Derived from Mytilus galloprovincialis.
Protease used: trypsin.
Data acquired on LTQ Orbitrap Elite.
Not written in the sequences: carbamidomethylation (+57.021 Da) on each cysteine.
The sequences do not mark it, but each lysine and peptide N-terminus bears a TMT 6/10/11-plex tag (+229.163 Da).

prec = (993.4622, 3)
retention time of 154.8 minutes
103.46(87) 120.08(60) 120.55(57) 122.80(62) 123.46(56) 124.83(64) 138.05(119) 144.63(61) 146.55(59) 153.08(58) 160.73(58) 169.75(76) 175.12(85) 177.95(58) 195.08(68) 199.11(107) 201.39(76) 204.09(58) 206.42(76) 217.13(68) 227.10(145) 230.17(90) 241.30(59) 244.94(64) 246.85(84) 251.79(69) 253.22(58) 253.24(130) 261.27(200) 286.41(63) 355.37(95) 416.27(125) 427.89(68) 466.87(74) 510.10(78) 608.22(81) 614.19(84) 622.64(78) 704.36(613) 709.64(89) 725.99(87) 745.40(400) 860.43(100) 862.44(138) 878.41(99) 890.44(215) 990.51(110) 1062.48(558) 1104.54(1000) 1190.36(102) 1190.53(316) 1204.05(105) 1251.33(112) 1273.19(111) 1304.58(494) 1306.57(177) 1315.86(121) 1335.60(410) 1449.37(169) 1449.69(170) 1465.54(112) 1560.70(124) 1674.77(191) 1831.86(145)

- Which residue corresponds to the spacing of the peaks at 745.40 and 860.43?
  The peaks are 115.03 apart, matching aspartate (D) with residue mass 115.03.

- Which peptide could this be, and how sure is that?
  SVCQWGDQNPELCAPFDQNSQLR (prob. 0.99)

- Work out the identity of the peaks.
  1104.54  y9
704.36  b4
1062.48  b7
1304.58  b9
1335.60  y11
745.40  y6
1190.53  b8
890.44  b5
1674.77  y14
227.10  internal-PE
862.44  a5
416.27  b2
1560.70  y13-17
199.11  internal-PE-28
860.43  y7
230.17  tag ion
175.12  y1
120.08  imm. F

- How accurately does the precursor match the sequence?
  The expected m/z is 993.4623, making the error -0.1 ppm.